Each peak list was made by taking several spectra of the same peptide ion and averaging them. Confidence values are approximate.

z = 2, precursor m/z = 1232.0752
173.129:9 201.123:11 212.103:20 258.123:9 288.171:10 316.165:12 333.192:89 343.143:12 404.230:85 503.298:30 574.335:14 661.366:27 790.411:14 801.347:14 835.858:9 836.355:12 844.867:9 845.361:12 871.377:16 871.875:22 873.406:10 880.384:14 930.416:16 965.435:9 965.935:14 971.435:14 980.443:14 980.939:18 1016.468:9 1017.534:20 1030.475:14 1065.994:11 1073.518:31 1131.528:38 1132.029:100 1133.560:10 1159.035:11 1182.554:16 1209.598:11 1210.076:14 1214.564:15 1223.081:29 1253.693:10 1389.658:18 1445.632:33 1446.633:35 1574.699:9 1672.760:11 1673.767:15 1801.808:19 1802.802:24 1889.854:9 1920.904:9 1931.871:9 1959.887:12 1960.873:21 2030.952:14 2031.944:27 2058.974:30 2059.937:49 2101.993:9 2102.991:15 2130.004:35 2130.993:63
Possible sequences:
1. VTPN[+0.9840]MSTWRPC[+57.0215]DQVESAVAWK (0.95)
Monoisotopic mass: 2462.1359 Da; Explained intensity: 60%; Bond coverage: 12 of 20; Organism: Escherichia coli; Residues the ladder does not order: P3-R9, P10-D12
Ion assignments:
173.129  a2
201.123  b2
258.123  int AW
316.165  y2-NH3
333.192  y2
404.230  y3
503.298  y4
574.335  y5
661.366  y6
790.411  y7
980.939  b17²⁺
1017.534  y9
1030.475  b18²⁺
1065.994  b19²⁺
1132.029  y19²⁺
1159.035  b20²⁺
1182.554  y20²⁺
1223.081  precursor-H2O²⁺
1389.658  y12
1446.633  b12
1574.699  b13
1673.767  b14
1802.802  b15
1889.854  b16
1960.873  b17
2031.944  a18
2059.937  b18
2102.991  a19
2130.993  b19

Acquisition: organism=Escherichia coli. Fragmentation type: HCD.